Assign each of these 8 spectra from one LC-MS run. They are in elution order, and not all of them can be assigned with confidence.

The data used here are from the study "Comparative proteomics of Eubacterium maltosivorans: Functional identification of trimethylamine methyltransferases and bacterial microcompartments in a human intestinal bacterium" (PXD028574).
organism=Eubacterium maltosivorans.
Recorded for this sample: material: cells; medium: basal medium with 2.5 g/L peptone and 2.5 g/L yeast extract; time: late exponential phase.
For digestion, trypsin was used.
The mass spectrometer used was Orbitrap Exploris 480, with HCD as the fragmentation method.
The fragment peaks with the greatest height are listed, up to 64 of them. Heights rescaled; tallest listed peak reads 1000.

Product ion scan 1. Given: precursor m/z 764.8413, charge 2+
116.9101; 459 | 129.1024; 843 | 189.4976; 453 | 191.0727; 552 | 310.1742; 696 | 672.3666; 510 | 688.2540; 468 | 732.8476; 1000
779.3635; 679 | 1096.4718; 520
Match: KNMM(+15.99)QTPENEYK [35%]; KNM(+15.99)MQTPENEYK [25%]
Observed mass: 1527.668 Da
Fragment assignments, taking the likeliest candidate: y1-H2O (129.10), y2 (310.17), prec-CH4SO++ (732.85), y6 (779.36)

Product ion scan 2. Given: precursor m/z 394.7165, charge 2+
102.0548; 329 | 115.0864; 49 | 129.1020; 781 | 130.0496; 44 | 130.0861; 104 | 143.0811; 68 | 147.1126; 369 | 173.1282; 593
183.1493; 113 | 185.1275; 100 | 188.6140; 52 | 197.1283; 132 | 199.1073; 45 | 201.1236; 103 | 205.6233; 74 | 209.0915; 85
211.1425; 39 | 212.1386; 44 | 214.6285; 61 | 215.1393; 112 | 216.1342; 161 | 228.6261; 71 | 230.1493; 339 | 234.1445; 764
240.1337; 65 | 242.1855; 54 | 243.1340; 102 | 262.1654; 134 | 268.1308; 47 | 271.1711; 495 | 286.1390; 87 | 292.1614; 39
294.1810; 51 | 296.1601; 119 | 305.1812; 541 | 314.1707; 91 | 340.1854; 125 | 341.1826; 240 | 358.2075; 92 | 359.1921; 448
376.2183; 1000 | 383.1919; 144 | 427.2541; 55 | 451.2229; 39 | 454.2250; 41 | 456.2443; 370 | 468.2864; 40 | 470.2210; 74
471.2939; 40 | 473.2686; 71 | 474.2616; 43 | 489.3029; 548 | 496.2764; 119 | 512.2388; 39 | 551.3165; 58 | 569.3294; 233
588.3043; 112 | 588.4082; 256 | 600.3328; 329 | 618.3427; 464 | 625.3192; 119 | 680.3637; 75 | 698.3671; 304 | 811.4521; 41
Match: unassigned
Observed mass: 787.418 Da

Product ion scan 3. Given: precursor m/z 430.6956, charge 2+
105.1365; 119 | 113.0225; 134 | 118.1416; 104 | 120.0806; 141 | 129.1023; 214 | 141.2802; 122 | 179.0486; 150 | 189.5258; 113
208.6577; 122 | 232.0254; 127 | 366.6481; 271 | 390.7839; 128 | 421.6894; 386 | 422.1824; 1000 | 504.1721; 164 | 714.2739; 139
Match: no confident match
Observed mass: 859.377 Da

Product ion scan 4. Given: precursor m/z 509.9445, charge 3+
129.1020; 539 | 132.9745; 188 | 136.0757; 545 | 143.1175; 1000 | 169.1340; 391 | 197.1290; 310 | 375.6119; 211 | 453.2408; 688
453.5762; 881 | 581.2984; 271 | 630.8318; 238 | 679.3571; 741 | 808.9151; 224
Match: GIPVEKQAEDWKK [90%]
Modifications: none
Precursor mass error: +1.6 ppm
Intensity explained: 70%
Cleavages seen: 3 of 12
Observed mass: 1526.812 Da
Fragment assignments: y1-H2O (129.10), a2 (143.12), y11+++ (453.24), y11+++ 13C (453.58), y9++ (581.30), y10++ (630.83), y11++ (679.36)

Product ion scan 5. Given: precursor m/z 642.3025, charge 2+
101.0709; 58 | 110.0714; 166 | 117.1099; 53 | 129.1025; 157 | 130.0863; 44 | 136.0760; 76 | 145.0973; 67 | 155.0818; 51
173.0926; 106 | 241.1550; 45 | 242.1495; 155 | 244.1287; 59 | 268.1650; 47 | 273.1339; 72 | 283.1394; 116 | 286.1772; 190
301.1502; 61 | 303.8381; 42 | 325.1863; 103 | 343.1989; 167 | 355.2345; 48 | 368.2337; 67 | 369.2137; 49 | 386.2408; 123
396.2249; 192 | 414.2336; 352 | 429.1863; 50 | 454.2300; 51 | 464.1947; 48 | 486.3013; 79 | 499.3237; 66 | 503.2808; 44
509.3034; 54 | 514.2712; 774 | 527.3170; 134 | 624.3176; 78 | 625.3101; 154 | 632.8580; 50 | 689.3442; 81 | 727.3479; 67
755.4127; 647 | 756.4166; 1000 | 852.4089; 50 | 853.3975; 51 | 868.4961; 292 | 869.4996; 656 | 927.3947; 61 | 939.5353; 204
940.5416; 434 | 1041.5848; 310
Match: none found
Observed mass: 1282.590 Da
Some peaks fit a peptide that may have been co-isolated: AGITAIIQPGGAGR, charge 2, m/z 641.37; its peaks: b3 (242.15), b4 (343.20), b5 (414.23), y6 (514.27), b6 (527.32), y8 (755.41), y9 (868.50), y10 (939.54)

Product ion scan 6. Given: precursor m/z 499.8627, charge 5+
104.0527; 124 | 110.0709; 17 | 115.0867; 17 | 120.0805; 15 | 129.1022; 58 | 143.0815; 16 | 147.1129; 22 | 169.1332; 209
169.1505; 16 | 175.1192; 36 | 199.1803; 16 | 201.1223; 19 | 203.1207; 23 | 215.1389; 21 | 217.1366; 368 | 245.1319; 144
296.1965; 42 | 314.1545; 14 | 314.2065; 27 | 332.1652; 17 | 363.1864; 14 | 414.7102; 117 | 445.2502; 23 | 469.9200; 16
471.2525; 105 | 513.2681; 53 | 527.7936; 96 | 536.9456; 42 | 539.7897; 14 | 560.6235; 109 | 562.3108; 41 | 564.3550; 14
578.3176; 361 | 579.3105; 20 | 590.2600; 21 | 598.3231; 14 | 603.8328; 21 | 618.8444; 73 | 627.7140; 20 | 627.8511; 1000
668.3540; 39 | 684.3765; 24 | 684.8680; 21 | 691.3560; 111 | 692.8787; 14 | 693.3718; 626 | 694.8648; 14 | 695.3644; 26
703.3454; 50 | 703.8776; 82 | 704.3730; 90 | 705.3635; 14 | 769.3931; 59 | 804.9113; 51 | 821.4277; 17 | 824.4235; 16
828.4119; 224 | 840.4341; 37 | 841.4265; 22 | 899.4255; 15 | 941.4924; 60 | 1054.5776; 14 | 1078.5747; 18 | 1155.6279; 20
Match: none found
Observed mass: 2494.277 Da
Some peaks fit a peptide that may have been co-isolated: IMVTLLHEMQKR, charge 3, m/z 500.28; its peaks: y1 (175.12), b2 (245.13), b4 (445.25), y4 (562.31), y5 (691.36), y6 (828.41), y7 (941.49), y8 (1054.58), y9 (1155.63)

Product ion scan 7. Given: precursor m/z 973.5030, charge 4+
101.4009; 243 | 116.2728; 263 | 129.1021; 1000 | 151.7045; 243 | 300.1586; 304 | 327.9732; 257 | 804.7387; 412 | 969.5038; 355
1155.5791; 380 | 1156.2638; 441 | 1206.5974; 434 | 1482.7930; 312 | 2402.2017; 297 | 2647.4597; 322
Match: none found
Observed mass: 3889.983 Da

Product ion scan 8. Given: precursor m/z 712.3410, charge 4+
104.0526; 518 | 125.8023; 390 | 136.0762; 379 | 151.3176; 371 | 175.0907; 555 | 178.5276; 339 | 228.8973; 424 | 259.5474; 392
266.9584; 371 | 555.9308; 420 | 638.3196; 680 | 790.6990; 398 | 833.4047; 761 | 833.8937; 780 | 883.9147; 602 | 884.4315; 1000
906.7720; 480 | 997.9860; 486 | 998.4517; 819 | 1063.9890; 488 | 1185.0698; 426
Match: MAYINKMDITGADFYHAVDMIRDR [60%]
Observed mass: 2845.335 Da
Fragment assignments: immonium M (104.05), immonium Y (136.08), a2 (175.09), y14+++ (555.93), y10++ (638.32), y14++ (833.40), y15++ (883.91), y17++ (997.99)